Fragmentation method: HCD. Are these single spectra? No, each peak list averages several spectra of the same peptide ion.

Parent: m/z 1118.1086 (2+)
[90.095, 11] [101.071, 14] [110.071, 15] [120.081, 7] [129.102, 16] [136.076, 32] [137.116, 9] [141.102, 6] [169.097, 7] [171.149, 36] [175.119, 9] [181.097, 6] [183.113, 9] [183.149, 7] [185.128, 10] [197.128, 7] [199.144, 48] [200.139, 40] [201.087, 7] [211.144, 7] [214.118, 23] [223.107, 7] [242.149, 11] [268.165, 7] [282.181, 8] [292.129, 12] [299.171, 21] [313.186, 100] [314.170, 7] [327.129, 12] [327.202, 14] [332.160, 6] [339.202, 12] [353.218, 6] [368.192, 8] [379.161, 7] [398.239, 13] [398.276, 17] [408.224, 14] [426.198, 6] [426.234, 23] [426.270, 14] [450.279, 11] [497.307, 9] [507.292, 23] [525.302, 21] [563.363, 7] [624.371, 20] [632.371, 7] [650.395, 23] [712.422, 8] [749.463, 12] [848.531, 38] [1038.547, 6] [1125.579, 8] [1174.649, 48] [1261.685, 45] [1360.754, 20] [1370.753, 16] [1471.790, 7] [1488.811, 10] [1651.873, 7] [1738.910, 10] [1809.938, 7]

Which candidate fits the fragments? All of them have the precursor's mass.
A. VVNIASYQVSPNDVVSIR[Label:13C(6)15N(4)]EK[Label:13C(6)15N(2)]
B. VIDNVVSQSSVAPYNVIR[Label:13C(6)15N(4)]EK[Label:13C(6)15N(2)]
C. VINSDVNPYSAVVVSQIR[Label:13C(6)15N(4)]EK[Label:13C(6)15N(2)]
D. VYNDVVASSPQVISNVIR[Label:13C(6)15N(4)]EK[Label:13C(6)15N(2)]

Which one? A, VVNIASYQVSPNDVVSIR[Label:13C(6)15N(4)]EK[Label:13C(6)15N(2)].

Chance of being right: 99%
Labelled peaks:
101.071  Q immonium
136.076  Y immonium
137.116  y1-H2O
171.149  a2
185.128  internal IA
199.144  b2
214.118  internal VN
292.129  internal YQ
299.171  internal NIA
313.186  b3
314.170  internal DVV
327.129  internal PND
327.202  internal VNI
379.161  internal SYQ
398.239  internal VNIA
398.276  a4
426.198  internal PNDV
426.270  b4
450.279  y3
497.307  b5
563.363  y4
650.395  y5
749.463  y6
848.531  y7
1174.649  y10
1261.685  y11
1360.754  y12
1471.790  y13-NH3
1488.811  y13
1651.873  y14
1738.910  y15
1809.938  y16